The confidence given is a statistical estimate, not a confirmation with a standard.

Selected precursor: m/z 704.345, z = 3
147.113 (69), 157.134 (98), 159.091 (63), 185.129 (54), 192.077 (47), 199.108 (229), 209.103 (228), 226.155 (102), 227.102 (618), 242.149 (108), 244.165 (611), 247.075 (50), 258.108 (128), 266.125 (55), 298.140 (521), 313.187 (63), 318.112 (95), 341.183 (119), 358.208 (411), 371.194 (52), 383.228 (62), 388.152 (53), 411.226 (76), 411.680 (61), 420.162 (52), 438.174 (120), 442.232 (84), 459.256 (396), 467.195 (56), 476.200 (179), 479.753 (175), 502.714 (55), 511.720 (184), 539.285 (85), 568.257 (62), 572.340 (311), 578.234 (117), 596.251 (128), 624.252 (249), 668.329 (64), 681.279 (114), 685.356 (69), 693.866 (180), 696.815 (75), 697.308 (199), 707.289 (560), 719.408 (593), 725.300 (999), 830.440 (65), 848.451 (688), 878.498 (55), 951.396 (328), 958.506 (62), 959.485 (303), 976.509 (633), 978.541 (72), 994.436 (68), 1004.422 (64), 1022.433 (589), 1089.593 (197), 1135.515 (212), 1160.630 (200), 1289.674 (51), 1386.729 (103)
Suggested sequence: AHGGDWTPEALQEFLTNPK [very strong]
Modified residues: none
Formula: C95H139N25O30
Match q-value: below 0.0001
From protein: Cytochrome c-552 (cycM, P54820)
Position in protein: 128-146
Observed mass: 2110.013 Da
Stretches of unproven order: A1-H2, G4-D5
Annotation:
147.113 69 y1
157.134 98 internal AL-CO
159.091 63 immonium W
185.129 54 internal AL
192.077 47 n/a
199.108 229 internal TP
209.103 228 b2
226.155 102 y2-H2O
227.102 618 internal PE
242.149 108 internal LQ
244.165 611 y2
247.075 50 n/a
258.108 128 internal QE
266.125 55 b3
298.140 521 internal PEA
313.187 63 internal ALQ
318.112 95 n/a
341.183 119 y3-NH3
358.208 411 y3
371.194 52 internal LQE
383.228 62 n/a
388.152 53 n/a
411.226 76 internal PEAL
411.680 61 b8^2
420.162 52 b5-H2O
438.174 120 b5
442.232 84 y4-NH3
459.256 396 y4
467.195 56 b9-H2O^2
476.200 179 b9^2
479.753 175 y8-H2O^2
502.714 55 b10-H2O^2
511.720 184 b10^2
539.285 85 internal PEALQ
568.257 62 b11^2
572.340 311 y5
578.234 117 n/a
596.251 128 n/a
624.252 249 b6
668.329 64 internal PEALQE
681.279 114 n/a
685.356 69 y12-NH3^2
693.866 180 y12^2
696.815 75 b13^2
697.308 199 a7
707.289 560 b7-H2O
719.408 593 y6
725.300 999 b7
830.440 65 y7-H2O
848.451 688 y7
878.498 55 n/a
951.396 328 b9
958.506 62 y8-H2O
959.485 303 y8-NH3
976.509 633 y8
978.541 72 n/a
994.436 68 a10
1004.422 64 b10-H2O
1022.433 589 b10
1089.593 197 y9
1135.515 212 b11
1160.630 200 y10
1289.674 51 y11
1386.729 103 y12

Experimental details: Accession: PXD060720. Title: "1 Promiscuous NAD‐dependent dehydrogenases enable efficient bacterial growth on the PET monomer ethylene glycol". Sampled organism(s): Paracoccus denitrificans SD1. Sample conditions: material: cells. Proteins were cut into peptides with trypsin. Data were collected with HCD fragmentation on Orbitrap Exploris 480.